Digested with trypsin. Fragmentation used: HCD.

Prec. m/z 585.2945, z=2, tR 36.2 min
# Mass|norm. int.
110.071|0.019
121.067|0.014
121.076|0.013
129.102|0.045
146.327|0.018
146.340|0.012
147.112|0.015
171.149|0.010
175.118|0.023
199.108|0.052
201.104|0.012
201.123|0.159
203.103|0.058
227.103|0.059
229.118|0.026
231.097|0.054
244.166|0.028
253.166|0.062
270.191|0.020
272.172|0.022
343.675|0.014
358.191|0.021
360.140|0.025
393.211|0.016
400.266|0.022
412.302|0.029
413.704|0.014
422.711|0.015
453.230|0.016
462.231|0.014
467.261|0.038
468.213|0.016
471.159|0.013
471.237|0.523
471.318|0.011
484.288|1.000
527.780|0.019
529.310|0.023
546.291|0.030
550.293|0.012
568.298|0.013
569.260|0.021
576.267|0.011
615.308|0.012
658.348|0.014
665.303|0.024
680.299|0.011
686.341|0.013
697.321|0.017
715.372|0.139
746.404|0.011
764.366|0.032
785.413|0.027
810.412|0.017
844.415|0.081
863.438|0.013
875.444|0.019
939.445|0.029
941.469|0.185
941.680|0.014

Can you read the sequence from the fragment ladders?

For precursor m/z 585.2945 and charge 2+: neutral mass 1168.574 Da.

y ions, from the C-terminus, starting at water plus a proton (19.018):
y1 175.118: +156.100 = R
y2 272.172: +97.054 = P
y3 400.266: +128.094 = K
y4 529.310: +129.044 = E
y5 658.348: +129.038 = E
y6 715.372: +57.024 = G
y7 844.415: +129.043 = E
y8 941.469: +97.054 = P
Final y -> MH+: 228.11 = maybe D + L/I, or E + V, or M + P; order not shown

Result: [228.11]PEGEEKPR, incomplete where a mass is shown.

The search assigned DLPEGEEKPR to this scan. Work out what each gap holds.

228.11 Da is DL, whose residues add up to 228.111.
Whole peptide: calculated 1168.572 Da, measured 1168.574.

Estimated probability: 99%
Fragment assignments:
ion	m/z
y1+	175.118
a2+	201.123
b2+	229.118
y2+	272.172
y6++	358.191
y3+	400.266
y7-H2O++	413.704
y7++	422.711
y8-H2O++	462.231
y8++	471.237
y9++	527.780
y4+	529.310
y5+	658.348
y6+	715.372
y7+	844.415
y8+	941.469